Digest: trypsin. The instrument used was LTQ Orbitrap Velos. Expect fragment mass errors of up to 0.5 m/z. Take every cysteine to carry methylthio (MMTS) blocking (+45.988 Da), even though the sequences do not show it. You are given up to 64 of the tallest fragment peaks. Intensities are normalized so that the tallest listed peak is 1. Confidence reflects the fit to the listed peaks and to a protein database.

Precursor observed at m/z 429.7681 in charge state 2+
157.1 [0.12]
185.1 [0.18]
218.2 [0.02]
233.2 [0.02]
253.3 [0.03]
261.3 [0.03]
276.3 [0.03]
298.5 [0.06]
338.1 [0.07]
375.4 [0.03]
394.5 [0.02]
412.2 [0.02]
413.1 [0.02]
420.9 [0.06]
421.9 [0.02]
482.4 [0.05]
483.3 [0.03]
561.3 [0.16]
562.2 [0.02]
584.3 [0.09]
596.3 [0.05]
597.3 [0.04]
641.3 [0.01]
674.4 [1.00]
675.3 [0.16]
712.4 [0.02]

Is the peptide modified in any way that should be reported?
No modification to report.

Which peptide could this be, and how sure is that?
ALLETIAK
Assignment confidence: very high, 99%

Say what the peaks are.
157.1: a2
185.1: b2
420.9: precursor-H2O 2+
561.3: y5
562.2: y5 isotope
641.3: b6
674.4: y6
675.3: y6 isotope
712.4: b7

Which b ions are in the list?
b2, b6 and b7.